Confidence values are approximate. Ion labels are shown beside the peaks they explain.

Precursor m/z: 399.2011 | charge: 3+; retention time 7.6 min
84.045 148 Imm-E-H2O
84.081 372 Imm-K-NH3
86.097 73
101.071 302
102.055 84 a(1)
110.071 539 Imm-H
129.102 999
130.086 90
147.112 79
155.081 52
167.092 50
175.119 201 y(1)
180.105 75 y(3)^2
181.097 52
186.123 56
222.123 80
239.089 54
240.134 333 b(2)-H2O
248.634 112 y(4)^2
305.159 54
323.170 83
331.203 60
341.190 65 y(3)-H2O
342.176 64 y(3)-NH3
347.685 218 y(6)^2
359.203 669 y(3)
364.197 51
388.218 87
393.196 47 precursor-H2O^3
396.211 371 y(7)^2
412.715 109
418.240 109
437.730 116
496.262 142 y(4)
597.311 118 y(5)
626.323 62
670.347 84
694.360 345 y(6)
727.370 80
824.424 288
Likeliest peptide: EKM(+15.99)PPTHPSR
Assignment confidence: confident
Not ruled out: n/a
Molecular formula: C50H82N16O16S
Calculated monoisotopic mass: 1194.5815 Da
Error: -0.1 ppm
Explained intensity: 56%
Backbone bonds with an ion: 6 of 9
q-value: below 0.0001
Organism: Mytilus edulis
Precursor neutral mass: 1194.581 Da

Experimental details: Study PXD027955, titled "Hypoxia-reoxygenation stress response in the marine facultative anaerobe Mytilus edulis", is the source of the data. The sample comes from Mytilus edulis. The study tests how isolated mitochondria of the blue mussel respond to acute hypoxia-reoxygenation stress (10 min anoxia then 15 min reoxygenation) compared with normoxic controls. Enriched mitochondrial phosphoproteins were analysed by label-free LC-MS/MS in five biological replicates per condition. Conditions of this sample: material: digestive gland mitochondria; extract: phosphoprotein enrichment; treatment: hypoxia-reoxygenation (10 min anoxia, 15 min reoxygenation). The protease used was trypsin. Recorded on Q Exactive.